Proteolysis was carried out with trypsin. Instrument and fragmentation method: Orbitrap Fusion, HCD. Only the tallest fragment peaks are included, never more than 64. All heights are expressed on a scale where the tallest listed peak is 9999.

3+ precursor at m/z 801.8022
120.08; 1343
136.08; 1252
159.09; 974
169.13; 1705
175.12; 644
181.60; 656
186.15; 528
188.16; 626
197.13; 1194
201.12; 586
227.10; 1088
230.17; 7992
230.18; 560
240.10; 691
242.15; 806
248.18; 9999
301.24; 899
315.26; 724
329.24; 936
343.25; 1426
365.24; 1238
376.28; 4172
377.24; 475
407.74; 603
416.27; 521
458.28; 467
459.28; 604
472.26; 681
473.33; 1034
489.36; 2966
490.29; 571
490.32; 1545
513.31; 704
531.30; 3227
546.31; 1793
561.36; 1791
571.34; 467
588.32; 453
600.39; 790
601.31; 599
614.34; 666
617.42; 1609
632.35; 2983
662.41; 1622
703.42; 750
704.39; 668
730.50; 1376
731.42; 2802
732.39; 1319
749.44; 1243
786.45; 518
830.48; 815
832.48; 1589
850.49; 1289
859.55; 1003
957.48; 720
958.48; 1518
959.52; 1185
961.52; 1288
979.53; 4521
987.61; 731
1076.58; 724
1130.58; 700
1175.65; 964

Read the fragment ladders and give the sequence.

Taking the precursor at m/z 801.8022 with its charge of 3+, we get a neutral mass of 2402.385 Da.

y series, C-terminal end first, starting from the mass of water plus a proton (19.018):
y1 376.28: +357.26 = K(+229.16)
y2 489.36: +113.08 = L/I
y3 617.42: +128.06 = Q
y4 730.50: +113.08 = L/I
y5 859.55: +129.05 = E
y6 987.61: +128.06 = Q
Step from the last y ion to MH+: 1415.78 = unidentified residues

b series read N-terminus first; origin at a proton (1.007):
b1 343.25: +342.24 = L/I with the terminal +229.16
b2 490.32: +147.07 = F
b3 561.36: +71.04 = A
b4 662.41: +101.05 = T
b5 749.44: +87.03 = S
b6 850.49: +101.05 = T
b7 979.53: +129.04 = E
b8 1076.58: +97.05 = P
b9 1175.65: +99.07 = V

Between the cleavages of b 1175.65 and y 987.61, by the precursor mass: 241.14 = perhaps L/I + Q (order unknown)

Partial sequence: (+229.16)-LFATSTEPV<241.14>QELQLK(+229.16). L stands for leucine or isoleucine, which have the same mass.

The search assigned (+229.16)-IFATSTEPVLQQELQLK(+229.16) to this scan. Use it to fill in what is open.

Gap 241.14 -> LQ (241.143)
The peptide's calculated mass is 2402.383 Da.

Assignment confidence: 99%
Labelled peaks: 120.08 (imm(F)) | 230.17 (intact tag) | 315.26 (a1) | 343.25 (b1) | 376.28 (y1) | 489.36 (y2) | 490.32 (b2) | 561.36 (b3) | 600.39 (y3-NH3) | 617.42 (y3) | 662.41 (b4) | 730.50 (y4) | 749.44 (b5) | 832.48 (b6-H2O) | 850.49 (b6) | 859.55 (y5) | 961.52 (b7-H2O) | 979.53 (b7) | 987.61 (y6) | 1076.58 (b8) | 1175.65 (b9)